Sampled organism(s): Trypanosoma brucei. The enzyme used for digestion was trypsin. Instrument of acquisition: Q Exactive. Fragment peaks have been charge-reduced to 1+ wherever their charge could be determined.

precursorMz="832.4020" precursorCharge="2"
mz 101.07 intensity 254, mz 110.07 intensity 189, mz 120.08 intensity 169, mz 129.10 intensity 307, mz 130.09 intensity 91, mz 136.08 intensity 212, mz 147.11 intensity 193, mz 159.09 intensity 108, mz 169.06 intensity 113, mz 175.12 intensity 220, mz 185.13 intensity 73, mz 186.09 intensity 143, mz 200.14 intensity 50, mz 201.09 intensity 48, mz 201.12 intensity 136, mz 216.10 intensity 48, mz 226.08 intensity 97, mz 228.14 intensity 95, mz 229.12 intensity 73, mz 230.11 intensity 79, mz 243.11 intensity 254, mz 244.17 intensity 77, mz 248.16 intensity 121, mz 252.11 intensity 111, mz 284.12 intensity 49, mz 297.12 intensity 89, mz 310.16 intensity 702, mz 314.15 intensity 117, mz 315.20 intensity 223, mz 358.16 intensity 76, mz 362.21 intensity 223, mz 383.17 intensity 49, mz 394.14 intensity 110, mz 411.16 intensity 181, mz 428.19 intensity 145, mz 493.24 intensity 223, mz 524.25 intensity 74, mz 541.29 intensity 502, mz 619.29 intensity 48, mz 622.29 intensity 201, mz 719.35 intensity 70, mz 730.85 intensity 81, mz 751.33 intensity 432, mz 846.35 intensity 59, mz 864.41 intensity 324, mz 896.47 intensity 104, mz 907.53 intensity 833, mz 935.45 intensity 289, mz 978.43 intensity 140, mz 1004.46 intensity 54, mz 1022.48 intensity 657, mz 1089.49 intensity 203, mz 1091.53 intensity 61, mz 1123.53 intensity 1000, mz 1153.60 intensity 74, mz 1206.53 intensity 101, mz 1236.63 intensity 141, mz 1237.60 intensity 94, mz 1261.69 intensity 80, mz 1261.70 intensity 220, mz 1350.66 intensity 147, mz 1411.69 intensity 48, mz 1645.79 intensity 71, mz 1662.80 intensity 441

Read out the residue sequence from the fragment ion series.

At charge 2+, a precursor m/z of 832.4020 gives a neutral mass of 1662.789 Da.

The y ladder begins at 19.018 (water plus a proton) and is read from the C-terminus:
y1 147.11: +128.09 = K
y2 248.16: +101.05 = T
y3 362.21: +114.05 = N
y4 493.24: +131.03 = M
y5 622.29: +129.05 = E
y6 751.33: +129.04 = E
y7 864.41: +113.08 = L/I
y8 935.45: +71.04 = A
y9 1022.48: +87.03 = S
y10 1123.53: +101.05 = T
y11 1236.63: +113.10 = L/I
y12 1350.66: +114.03 = N
Step from the final y ion to the whole peptide (MH+): 313.14 = residues left unassigned

b ions read from the N-terminal end; the starting point is a proton (1.007):
b2 186.09: +185.08 = a gap consistent with A + N, or G + Q
b3 314.15: +128.06 = Q
b4 428.19: +114.04 = N

Combined: [185.08]QNLTSALEEMNTK. These steps give only the mass of each gap. L = Leu or Ile.

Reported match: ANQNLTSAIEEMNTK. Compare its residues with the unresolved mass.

The gap of 185.08 is AN, calculated 185.080.
Peptide mass: 1662.788 Da (calculated).

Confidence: almost certain, 99%
Peak assignments: 147.11 [y1] | 248.16 [y2] | 362.21 [y3] | 493.24 [y4] | 622.29 [y5] | 751.33 [y6] | 864.41 [y7] | 935.45 [y8] | 1022.48 [y9] | 1123.53 [y10] | 1236.63 [y11] | 1350.66 [y12] | 186.09 [b2] | 314.15 [b3] | 428.19 [b4] | 129.10 [y1-H2O] | 130.09 [y1-NH3] | 1004.46 [y9-H2O] | 730.85 [y13-H2O++] | 169.06 [b2-NH3] | 297.12 [b3-NH3] | 411.16 [b4-NH3] | 524.25 [b5-NH3] | 185.13 [internal AI] | 200.14 [internal NL-CO] | 216.10 [internal NT] | 228.14 [internal NL] | 243.11 [internal NQ] | 101.07 [imm. Q]